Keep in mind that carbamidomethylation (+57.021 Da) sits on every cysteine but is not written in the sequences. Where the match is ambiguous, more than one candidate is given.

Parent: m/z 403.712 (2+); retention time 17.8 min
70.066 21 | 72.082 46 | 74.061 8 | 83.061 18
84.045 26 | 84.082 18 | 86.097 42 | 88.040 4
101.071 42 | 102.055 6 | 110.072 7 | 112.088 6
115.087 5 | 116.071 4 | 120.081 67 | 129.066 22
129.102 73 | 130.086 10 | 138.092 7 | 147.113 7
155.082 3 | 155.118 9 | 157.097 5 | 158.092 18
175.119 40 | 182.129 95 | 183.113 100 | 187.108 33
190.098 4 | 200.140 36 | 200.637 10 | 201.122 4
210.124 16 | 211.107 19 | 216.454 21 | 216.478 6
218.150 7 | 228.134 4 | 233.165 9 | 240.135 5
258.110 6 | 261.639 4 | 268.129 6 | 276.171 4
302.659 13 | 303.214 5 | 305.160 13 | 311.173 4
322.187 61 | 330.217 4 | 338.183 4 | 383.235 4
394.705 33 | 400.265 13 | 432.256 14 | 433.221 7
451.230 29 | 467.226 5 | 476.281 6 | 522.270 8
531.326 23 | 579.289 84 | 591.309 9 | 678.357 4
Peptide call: QVGAEFR (confidence 0.99)
Mods: none
Monoisotopic mass: 805.4083 Da
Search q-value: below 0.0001
Protein match: Protein disulfide-isomerase (EmuJ_000094600, A0A087VY02)
Residues the ladder does not order: none
Marked peaks: 579.289 y5; 129.102 internal VG-CO; 120.081 immonium F; 322.187 y2; 72.082 immonium V; 101.071 a1; 175.119 y1; 200.140 a2; 394.705 precursor-H2O(2+); 451.230 y3; 84.045 immonium E-H2O; 129.066 internal GA; 211.107 b2-NH3; 158.092 y1-NH3; 210.124 b2-H2O; 305.160 y2-NH3; 522.270 y4; 433.221 y3-H2O; 268.129 b3-NH3; 102.055 immonium E; 258.110 internal GAE; 112.088 immonium R-NH3; 467.226 b5-H2O; 157.097 internal VG; 228.134 b2; 678.357 y6; 338.183 b4-H2O; 261.639 y4(2+)

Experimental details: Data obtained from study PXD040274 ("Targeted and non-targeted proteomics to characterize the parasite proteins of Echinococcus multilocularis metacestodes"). Species sampled: Echinococcus multilocularis. Recorded for this sample: material: metacestode vesicle tissue; method: nanoLC C18, Q Exactive, data-dependent label-free. Protein cleavage by trypsin. Fragmentation used: HCD.